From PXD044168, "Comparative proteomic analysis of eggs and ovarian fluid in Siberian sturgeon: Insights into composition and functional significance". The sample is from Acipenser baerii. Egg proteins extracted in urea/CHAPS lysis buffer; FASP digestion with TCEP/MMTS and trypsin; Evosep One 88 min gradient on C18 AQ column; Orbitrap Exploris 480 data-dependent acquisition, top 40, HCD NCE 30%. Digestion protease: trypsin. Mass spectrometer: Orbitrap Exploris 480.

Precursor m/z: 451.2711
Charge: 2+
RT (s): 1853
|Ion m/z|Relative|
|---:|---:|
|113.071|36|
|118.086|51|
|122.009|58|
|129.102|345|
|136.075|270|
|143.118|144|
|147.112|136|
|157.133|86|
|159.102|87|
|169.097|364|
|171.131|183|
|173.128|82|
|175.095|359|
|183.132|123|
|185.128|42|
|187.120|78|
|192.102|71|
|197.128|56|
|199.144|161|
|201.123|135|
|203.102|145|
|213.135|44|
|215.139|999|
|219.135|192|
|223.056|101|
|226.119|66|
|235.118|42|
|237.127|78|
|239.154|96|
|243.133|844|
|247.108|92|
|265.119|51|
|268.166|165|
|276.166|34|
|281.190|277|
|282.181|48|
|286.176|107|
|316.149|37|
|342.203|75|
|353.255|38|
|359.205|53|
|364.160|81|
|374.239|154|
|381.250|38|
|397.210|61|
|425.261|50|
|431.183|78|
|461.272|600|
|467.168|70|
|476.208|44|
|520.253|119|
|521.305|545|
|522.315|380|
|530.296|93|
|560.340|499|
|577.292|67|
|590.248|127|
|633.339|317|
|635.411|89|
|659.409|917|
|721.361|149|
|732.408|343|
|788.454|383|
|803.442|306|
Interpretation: LEVVSLNK (very strong)
Molecular formula: C40H72N10O13
Error: -0.4 ppm
Explained intensity: 44%
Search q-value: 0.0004
Observed mass: 900.528 Da
Fragment annotation: 147.112 y1; 374.239 y3; 461.272 y4; 560.340 y5; 659.409 y6; 788.454 y7; 243.133 b2; 342.203 b3; 129.102 y1-H2O; 215.139 a2; 268.166 VVS-H2O internal; 286.176 VVS internal